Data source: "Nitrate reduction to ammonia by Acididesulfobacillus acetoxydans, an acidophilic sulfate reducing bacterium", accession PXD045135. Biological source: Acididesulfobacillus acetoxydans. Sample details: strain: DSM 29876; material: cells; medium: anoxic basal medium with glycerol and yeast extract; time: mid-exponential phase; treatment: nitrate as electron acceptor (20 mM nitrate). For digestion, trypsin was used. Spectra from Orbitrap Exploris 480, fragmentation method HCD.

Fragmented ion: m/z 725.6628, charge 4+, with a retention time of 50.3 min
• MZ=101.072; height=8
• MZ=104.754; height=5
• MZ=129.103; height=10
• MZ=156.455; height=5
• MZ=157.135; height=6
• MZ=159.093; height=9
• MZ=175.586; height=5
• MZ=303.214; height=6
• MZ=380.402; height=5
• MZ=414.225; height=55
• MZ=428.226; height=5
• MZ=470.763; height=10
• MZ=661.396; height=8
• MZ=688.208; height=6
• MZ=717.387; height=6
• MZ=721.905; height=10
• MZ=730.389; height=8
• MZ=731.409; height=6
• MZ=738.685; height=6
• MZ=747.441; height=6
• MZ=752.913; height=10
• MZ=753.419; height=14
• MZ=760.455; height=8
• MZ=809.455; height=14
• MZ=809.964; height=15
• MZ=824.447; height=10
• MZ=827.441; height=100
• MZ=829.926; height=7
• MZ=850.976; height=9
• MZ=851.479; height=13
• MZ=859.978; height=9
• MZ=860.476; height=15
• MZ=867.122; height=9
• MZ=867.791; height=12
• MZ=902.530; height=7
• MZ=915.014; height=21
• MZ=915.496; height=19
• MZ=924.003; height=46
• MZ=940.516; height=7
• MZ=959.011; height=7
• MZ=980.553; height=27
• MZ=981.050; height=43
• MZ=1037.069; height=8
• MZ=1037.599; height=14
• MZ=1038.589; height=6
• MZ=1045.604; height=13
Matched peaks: y(8) at 827.441; y(8)^2+ at 414.225; b(17)^2+ at 924.003; b(18)^2+ iso1 at 981.050; b(18)^2+ at 980.553; b(17)-18^2+ at 915.014; b(17)-17^2+ at 915.496; b(15)^2+ iso1 at 809.964; b(16)^2+ iso1 at 860.476; b(15)^2+ at 809.455; b(14)^2+ iso1 at 753.419; b(16)-18^2+ iso1 at 851.479; y(9)^2+ at 470.763; y(15)^2+ at 824.447; b(14)^2+ at 752.913; b(16)^2+ at 859.978; b(16)-18^2+ at 850.976; y(7) at 730.389; imm. Q at 101.072; y(9) at 940.516
Putative peptide: IRVEDAVGSVLLHDLTQILPGESKGPR (0.90)
Modifications: none
Formula: C127H215N37O40
Calculated monoisotopic mass: 2898.5927 Da
Mass error: +10.1 ppm
Cleavages seen: 8 of 26
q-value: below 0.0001
Organism: Acididesulfobacillus acetoxydans